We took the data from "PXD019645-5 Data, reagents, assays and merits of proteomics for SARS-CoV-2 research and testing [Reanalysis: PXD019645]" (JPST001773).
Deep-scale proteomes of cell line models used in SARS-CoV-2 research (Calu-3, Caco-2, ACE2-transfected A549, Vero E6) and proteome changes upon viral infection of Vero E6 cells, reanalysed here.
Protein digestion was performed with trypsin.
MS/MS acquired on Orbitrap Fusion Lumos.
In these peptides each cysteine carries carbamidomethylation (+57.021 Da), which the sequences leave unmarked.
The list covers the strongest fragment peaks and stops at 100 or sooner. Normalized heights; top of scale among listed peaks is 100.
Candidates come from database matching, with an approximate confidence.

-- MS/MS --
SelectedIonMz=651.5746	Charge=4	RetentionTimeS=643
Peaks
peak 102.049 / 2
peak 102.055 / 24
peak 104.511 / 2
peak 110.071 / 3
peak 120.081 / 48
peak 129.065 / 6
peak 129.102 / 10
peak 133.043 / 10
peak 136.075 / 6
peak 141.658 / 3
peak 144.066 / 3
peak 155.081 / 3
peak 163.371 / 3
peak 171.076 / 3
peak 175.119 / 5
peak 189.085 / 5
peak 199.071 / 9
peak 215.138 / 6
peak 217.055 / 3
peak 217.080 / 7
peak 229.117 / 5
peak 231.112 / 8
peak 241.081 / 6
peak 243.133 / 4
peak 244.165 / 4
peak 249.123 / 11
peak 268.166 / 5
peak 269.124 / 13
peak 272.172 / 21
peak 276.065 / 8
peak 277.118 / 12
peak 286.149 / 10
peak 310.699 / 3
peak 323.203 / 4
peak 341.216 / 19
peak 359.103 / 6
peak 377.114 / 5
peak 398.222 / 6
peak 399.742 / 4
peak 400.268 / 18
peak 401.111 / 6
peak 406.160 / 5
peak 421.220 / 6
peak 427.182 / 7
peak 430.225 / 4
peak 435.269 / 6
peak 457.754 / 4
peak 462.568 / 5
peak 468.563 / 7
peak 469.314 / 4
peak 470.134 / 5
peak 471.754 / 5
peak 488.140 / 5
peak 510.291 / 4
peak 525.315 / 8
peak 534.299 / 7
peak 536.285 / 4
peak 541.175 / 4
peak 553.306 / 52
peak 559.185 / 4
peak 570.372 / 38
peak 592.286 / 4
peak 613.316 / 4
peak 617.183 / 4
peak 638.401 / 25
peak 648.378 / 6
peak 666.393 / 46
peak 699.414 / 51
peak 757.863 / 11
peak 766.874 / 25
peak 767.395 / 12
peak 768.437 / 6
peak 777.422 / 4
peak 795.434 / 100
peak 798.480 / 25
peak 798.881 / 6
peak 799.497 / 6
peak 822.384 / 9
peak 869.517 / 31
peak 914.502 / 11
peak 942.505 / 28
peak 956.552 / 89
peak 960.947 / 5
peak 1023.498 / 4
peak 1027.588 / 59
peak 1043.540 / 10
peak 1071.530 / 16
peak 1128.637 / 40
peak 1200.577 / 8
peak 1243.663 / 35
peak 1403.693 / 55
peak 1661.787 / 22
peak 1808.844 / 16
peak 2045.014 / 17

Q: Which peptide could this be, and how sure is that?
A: ERPGLIEFEECDTASAVEGIKPR
Confidence: confident

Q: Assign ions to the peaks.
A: b(7) = 795.434 | y(9) = 956.552 | y(10) = 1027.588 | y(13) = 1403.693 | b(5) = 553.306 | y(6) = 699.414 | Imm-F = 120.081 | b(6) = 666.393 | y(11) = 1128.637 | y(5) = 570.372 | y(12) = 1243.663 | y(8) = 869.517 | b(8) = 942.505 | y(14) 2+ = 766.874 | a(6) = 638.401 | y(7) = 798.480 | a(1) = 102.055 | y(15) = 1661.787 | y(2) = 272.172 | y(3) = 400.268 | y(16) = 1808.844 | b(2)-NH3 = 269.124 | int. EF = 277.118 | a(8) = 914.502 | y(14)-H2O 2+ = 757.863 | int. EF-CO = 249.123 | Imm-C(cam) = 133.043 | b(2) = 286.149 | y(15)-H2O 2+ = 822.384 | int. DT-H2O = 199.071 | a(5) = 525.315 | int. CD = 276.065 | b(10) = 1200.577 | y(13) 3+ = 468.563 | int. DT = 217.080 | int. CDT-H2O = 359.103 | b(7) 2+ = 398.222 | int. IE-CO = 215.138 | b(6)-H2O = 648.378 | y(8) 2+ = 435.269 | int. VE = 229.117 | y(1) = 175.119 | int. EFE = 406.160 | int. PGL = 268.166 | y(17)-NH3 2+ = 960.947 | b(8) 2+ = 471.754 | int. CDT = 377.114 | int. DT-CO = 189.085 | b(7)-H2O = 777.422 | y(7) 2+ = 399.742 | b(10)-NH3 2+ = 592.286 | int. IE = 243.133 | int. PGLIE = 510.291 | int. PG = 155.081